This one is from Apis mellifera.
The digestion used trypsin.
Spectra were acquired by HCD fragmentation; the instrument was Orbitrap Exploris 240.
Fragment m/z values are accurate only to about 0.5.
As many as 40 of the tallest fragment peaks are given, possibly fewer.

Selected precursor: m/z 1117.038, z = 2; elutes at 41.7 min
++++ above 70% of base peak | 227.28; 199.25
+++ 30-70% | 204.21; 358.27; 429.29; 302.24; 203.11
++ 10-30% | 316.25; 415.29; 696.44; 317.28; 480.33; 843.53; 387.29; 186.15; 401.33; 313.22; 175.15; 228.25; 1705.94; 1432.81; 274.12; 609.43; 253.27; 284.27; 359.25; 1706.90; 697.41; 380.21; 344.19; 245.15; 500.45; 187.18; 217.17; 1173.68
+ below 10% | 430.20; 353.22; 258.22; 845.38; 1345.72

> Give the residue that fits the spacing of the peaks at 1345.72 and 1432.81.
The distance between the peaks is 87.09, which fits the residue mass of serine (S), 87.03.

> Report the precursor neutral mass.
2232.061 Da, i.e. (m/z − 1.00728) × 2.

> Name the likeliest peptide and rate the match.
LIMAVSGESGDTTQFSEYIGK
Confidence: very high, 99%
Lower-ranked matches: nothing close

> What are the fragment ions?
y2 (204.21); y3 (317.28); y4 (480.33); y5 (609.43); y6 (696.44); y7 (843.53); y10 (1173.68); y12 (1345.72); y13 (1432.81); y16 (1705.94); b2 (227.28); b3 (358.27); b4 (429.29); y2-H2O (186.15); a2 (199.25); a4 (401.33); a5 (500.45); b3 13C (359.25); b4 13C (430.20); y6 13C (697.41); y16 13C (1706.90)

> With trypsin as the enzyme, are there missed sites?
None present.

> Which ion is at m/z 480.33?
The peak at m/z 480.33 comes from y4, that is, the last 4 residues (YIGK), charge 1+.

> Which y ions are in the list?
y2, y3, y4, y5, y6, y7, y10, y12, y13 and y16.

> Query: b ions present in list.
b2, b3 and b4.